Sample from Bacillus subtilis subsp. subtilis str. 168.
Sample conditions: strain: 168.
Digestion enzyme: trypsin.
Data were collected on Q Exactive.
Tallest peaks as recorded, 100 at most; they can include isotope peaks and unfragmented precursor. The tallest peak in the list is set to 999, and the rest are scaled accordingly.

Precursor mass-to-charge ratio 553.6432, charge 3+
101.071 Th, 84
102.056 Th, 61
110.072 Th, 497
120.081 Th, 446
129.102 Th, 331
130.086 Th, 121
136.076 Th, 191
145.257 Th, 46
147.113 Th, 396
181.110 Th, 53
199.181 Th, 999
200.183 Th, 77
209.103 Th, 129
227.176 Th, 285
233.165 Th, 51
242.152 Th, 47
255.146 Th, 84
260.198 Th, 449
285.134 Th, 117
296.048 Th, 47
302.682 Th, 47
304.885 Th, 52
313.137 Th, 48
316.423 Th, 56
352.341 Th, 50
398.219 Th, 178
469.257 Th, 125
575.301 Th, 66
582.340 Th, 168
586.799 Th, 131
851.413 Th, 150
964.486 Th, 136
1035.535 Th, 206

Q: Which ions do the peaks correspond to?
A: immonium E 102.056 | immonium H 110.072 | immonium F 120.081 | y1-H2O+ 129.102 | y1-NH3+ 130.086 | y1+ 147.113 | a2+ 199.181 | a2+ M+1 200.183 | internal-HA 209.103 | b2+ 227.176 | y2+ 260.198 | internal-FH 285.134 | internal-LFH 398.219 | internal-LFHA 469.257 | y5+ 575.301 | y10++ 586.799 | y7+ 851.413 | y8+ 964.486 | y9+ 1035.535

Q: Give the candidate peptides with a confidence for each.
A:
- LLLFHALFEEADIK, high

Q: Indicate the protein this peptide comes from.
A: Heptaprenyl diphosphate synthase component 1 (hepS, P31112), residues 38 to 51.

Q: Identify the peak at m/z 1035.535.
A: The m/z 1035.535 peak is y9+, meaning the last 9 residues (ALFEEADIK), charge 1+.

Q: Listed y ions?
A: y1, y2, y5, y7, y8, y9 and y10.